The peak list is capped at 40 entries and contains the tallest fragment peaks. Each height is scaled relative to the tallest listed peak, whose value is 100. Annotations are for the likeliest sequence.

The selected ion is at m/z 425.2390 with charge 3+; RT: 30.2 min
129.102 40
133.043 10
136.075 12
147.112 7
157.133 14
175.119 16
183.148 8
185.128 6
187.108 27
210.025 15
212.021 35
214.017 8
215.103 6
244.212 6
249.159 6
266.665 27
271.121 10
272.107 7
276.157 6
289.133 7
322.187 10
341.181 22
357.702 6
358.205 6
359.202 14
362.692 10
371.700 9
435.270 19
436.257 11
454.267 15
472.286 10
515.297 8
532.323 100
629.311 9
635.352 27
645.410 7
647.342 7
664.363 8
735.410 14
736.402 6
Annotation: 175.119: y1 +R, 322.187: y2 +F, 435.270: y3 +L, 532.323: y4 +P, 266.665: y4++, 645.410: y5 +L, 289.133: b2 +C[Carbamidomethyl]K, 629.311: b5 +PDK, 371.700: b6++ +L, 515.297: y4-NH3, 436.257: y7-NH3++, 271.121: b2-H2O, 272.107: b2-NH3, 362.692: b6-H2O++, 133.043: a1, 341.181: internal KPD, 454.267: internal PDKL
Proposed peptide: C[Carbamidomethyl]KPDKLPLFR
Conf.: 0.98
Chemical formula: C58H96N16O14S
Mass error: -4.8 ppm
Share of listed intensity explained: 50%
Cleavages seen: 6 of 9
Species: Mus musculus
Residues the ladder does not order: C1-K2, P3-K5

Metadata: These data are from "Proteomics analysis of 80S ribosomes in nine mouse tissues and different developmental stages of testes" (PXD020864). Organism of origin: Mus musculus. enzyme=trypsin. Note that the data were acquired on Orbitrap Fusion Lumos with HCD fragmentation.